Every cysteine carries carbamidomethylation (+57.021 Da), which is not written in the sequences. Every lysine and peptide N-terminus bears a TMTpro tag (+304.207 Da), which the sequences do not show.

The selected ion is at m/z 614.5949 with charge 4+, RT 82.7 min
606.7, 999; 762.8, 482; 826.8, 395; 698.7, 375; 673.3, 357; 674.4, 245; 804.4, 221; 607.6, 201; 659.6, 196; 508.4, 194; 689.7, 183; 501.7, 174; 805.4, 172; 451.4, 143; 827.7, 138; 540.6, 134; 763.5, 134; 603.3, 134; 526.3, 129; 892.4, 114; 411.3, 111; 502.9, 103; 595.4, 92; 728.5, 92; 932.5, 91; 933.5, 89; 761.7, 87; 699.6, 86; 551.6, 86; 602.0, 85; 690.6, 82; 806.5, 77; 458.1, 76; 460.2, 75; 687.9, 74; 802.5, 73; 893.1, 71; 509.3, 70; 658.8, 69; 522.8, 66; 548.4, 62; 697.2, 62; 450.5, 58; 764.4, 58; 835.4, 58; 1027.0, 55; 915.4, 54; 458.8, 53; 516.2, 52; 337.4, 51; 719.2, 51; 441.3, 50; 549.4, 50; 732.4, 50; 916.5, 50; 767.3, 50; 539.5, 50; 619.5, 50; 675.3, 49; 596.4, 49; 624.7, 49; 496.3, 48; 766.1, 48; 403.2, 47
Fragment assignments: 411.3 [y3]; 526.3 [y4]; 548.4 [b3]; 606.7 [b9²⁺]; 619.5 [b4]; 673.3 [y5]; 689.7 [b11-H2O²⁺]; 698.7 [b11²⁺]; 762.8 [b12²⁺]; 804.4 [y6]; 826.8 [b13²⁺]; 892.4 [b14²⁺]; 932.5 [y7]
Suggested sequence: VSGALIRPLPSQQMFDHVR
Conf.: very strong, 99%
Modifications: only the fixed ones
Theoretical neutral mass: 2454.3490 Da
Precursor mass error: +0.6 ppm
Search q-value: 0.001
Residues the ladder does not order: V1-G3, L5-L9, P10-S11, H17-R19

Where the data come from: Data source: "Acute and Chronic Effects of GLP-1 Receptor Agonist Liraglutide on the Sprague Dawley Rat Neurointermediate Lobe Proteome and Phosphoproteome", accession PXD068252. The material is from Rattus norvegicus. Sample details: material: neurointermediate lobe of pituitary; strain: Sprague Dawley; fraction: 12. Cleaved with trypsin. These are CID spectra acquired on Orbitrap Fusion Lumos. Low-resolution MS/MS; allow 0.5 m/z on fragment masses.